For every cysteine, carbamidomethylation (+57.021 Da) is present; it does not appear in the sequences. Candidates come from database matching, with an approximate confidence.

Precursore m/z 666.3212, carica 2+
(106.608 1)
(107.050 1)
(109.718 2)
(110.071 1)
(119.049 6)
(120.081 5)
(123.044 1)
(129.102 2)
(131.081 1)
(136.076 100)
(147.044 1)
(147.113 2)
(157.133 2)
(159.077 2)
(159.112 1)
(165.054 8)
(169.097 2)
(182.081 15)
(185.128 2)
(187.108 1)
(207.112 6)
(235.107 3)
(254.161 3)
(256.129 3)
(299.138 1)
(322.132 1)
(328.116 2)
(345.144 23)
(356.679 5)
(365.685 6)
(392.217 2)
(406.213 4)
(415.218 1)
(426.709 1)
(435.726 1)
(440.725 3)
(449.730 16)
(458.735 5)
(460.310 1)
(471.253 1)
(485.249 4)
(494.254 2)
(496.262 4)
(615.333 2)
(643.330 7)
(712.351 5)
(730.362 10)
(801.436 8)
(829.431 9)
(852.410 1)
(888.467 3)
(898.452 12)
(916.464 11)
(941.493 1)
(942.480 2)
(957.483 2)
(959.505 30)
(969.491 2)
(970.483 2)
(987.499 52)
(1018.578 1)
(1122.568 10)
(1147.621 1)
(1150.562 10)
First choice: RPNQFSVSAYY
Certainty: 99%
Modified residues: none
Elemental formula: C61H86N16O18
Error: -2.1 ppm
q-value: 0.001
Source protein: Putative outer membrane protein (PBR_0535, D8DZS0)
Protein positions: 522-532
Organism: Segatella baroniae
Observed mass: 1330.628 Da
Peptide ends: one end was not made by the enzyme
Residues whose order the peaks leave open: R1-P2, N3-Q4
Fragment ions:
(106.608 1) "?"
(107.050 1) "?"
(109.718 2) "?"
(110.071 1) "?"
(119.049 6) "?"
(120.081 5) "immonium F"
(123.044 1) "?"
(129.102 2) "?"
(131.081 1) "int(SA-CO)"
(136.076 100) "immonium Y"
(147.044 1) "?"
(147.113 2) "?"
(157.133 2) "?"
(159.077 2) "int(SA)"
(159.112 1) "int(SV-CO)"
(165.054 8) "?"
(169.097 2) "int(SV-H2O)"
(182.081 15) "y1"
(185.128 2) "?"
(187.108 1) "int(SV)"
(207.112 6) "int(FS-CO)"
(235.107 3) "int(FS)"
(254.161 3) "b2"
(256.129 3) "?"
(299.138 1) "?"
(322.132 1) "?"
(328.116 2) "?"
(345.144 23) "y2"
(356.679 5) "b6-H2O++"
(365.685 6) "b6++"
(392.217 2) "?"
(406.213 4) "b7-H2O++"
(415.218 1) "b7++"
(426.709 1) "?"
(435.726 1) "?"
(440.725 3) "?"
(449.730 16) "b8-H2O++"
(458.735 5) "b8++"
(460.310 1) "?"
(471.253 1) "?"
(485.249 4) "b9-H2O++"
(494.254 2) "b9++"
(496.262 4) "b4"
(615.333 2) "a5"
(643.330 7) "b5"
(712.351 5) "b6-H2O"
(730.362 10) "b6"
(801.436 8) "a7"
(829.431 9) "b7"
(852.410 1) "?"
(888.467 3) "a8"
(898.452 12) "b8-H2O"
(916.464 11) "b8"
(941.493 1) "?"
(942.480 2) "?"
(957.483 2) "?"
(959.505 30) "a9"
(969.491 2) "b9-H2O"
(970.483 2) "?"
(987.499 52) "b9"
(1018.578 1) "?"
(1122.568 10) "a10"
(1147.621 1) "?"
(1150.562 10) "b10"

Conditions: Source organism: Segatella baroniae B14. The sample: strain: B14; material: cells; medium: M2-B. Cleavage enzyme: trypsin. Peptides were fragmented with HCD and the spectra were recorded on Q Exactive HF.